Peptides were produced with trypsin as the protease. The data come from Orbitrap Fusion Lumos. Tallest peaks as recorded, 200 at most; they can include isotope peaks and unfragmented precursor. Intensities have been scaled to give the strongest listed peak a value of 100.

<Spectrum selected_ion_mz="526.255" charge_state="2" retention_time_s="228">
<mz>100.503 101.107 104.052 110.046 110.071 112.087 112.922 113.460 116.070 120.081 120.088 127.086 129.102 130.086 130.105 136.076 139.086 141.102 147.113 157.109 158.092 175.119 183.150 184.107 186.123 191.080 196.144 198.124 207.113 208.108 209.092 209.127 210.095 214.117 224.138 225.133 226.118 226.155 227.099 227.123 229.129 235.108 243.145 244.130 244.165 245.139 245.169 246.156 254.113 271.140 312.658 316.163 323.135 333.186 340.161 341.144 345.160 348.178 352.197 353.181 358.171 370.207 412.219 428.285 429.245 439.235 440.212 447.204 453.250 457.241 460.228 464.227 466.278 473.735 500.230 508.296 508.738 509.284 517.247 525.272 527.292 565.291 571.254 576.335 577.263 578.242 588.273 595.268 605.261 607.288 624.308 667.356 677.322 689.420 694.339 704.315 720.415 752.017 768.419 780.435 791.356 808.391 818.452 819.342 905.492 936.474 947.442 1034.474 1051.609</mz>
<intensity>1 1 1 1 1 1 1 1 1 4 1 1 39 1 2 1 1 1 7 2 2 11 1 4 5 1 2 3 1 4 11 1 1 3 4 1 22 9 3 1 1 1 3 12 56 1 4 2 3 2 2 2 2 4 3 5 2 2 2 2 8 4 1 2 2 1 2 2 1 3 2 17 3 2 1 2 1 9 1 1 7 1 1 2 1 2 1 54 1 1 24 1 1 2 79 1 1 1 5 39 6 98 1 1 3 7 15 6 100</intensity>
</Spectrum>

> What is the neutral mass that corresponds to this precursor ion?
First m/z − 1.00728, then × 2: 1050.495 Da.

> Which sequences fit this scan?
#1 DKNVMMSAR: 0.99

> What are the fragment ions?
101.11 [imm K], 104.05 [imm M], 112.09 [imm R-17], 157.11 [y1-18], 158.09 [y1-17], 175.12 [y1], 186.12 [int. NV-28], 214.12 [int. NV], 226.12 [b2-18], 227.10 [b2-17], 227.12 [b2-18 iso1], 229.13 [y2-17], 243.15 [int. KN], 244.13 [b2], 246.16 [y2], 316.16 [y3-17], 333.19 [y3], 340.16 [b3-18], 341.14 [b3-17], 345.16 [int. NVM], 358.17 [b3], 429.25 [a4], 439.24 [b4-18], 440.21 [b4-17], 447.20 [y4-17], 457.24 [b4], 460.23 [y8-17^2], 464.23 [y4], 517.25 [prec-18^2], 571.25 [b5-17], 577.26 [y5-18], 578.24 [y5-17], 588.27 [b5], 595.27 [y5], 694.34 [y6], 791.36 [y7-17], 936.47 [y8]

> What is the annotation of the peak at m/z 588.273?
m/z 588.273 is due to b5, that is, the first 5 residues (DKNVM), charge 1+.

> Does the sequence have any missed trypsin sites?
Uncut after K2; total 1.

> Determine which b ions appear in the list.
b2, b3, b4 and b5.

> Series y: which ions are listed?
y1, y2, y3, y4, y5, y6 and y8.